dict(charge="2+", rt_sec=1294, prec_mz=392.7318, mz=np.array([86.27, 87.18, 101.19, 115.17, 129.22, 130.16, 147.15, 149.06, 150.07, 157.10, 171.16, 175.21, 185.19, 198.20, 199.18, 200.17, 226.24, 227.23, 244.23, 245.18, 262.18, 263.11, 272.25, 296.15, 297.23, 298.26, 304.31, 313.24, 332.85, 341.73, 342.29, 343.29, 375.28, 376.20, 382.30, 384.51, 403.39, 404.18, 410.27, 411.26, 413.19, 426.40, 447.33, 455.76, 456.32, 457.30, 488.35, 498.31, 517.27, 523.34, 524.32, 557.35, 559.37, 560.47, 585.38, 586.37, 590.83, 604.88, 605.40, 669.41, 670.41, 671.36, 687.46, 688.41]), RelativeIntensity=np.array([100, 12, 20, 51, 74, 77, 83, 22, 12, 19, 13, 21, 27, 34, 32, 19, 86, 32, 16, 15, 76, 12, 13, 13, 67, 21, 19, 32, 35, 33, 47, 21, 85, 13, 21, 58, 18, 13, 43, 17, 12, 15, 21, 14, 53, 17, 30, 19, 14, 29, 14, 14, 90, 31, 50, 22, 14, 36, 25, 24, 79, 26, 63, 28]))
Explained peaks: 147.15 y1; 262.18 y2; 375.28 y3; 488.35 y4; 559.37 y5; 687.46 y6; 226.24 b2; 297.23 b3; 410.27 b4; 523.34 b5; 669.41 y6-H2O; 198.20 a2; 382.30 a4; 86.27 immonium L/I; 376.20 y3 13C; 411.26 b4 13C; 560.47 y5 13C; 688.41 y6 13C
Sequences that fit:
- PQALLDK [high]
Chemical formula: C35H61N9O11 | Error: -0.0 ppm | Explained intensity: 43% | Cleavages seen: 6 of 6 | From protein: Fermitin family homolog 2 (FERMT2, Q96AC1) | Precursor neutral mass: 783.449 Da | Order not fixed by the main ion series: none

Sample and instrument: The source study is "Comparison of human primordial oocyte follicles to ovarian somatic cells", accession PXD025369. Material from Homo sapiens was analysed. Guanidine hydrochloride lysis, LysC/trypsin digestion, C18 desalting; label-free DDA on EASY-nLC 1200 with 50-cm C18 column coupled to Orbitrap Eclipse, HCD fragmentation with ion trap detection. Experimental condition: clinical group: ovarian surgery patients. The peptides result from digestion with trypsin. Instrument = Orbitrap Eclipse; fragmentation = HCD. Fragment tolerance: 0.5 m/z.